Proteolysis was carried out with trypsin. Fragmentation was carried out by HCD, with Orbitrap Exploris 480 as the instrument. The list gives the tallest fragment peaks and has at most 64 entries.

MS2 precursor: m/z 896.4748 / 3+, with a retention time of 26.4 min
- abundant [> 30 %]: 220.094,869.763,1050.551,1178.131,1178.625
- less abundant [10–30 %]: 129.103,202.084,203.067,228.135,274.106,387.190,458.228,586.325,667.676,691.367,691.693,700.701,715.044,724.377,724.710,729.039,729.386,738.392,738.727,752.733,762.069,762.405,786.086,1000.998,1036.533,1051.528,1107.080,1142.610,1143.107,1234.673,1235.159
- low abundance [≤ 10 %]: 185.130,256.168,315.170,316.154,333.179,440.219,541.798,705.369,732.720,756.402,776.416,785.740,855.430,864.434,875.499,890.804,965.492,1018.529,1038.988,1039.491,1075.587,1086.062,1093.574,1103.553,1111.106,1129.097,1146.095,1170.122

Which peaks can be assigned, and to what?
220.094: y2 +NS; 333.179: y3 +L; 274.106: b3 +TGD; 387.190: b4 +L; 458.228: b5 +A; 586.325: b6 +K; 855.430: b9 +PGD; 541.798: b11++ +KV; 965.492: b19++; 1000.998: b20++ +A; 1050.551: b21++ +V; 1107.080: b22++ +L; 1142.610: b23++ +A; 1178.131: b24++ +A; 1234.673: b25++ +L; 202.084: y2-H2O; 203.067: y2-NH3; 315.170: y3-H2O; 316.154: y3-NH3; 440.219: b5-H2O; 890.804: p-NH3+++; 185.130: int. LA; 228.135: int. LN; 256.168: int. LAA; 1143.107: b23++ 13C; 1178.625: b24++ 13C

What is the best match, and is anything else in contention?
TGDLAKPGDKVLGTKEM[+15.9949]GDAVLAALNS (prob. 0.99)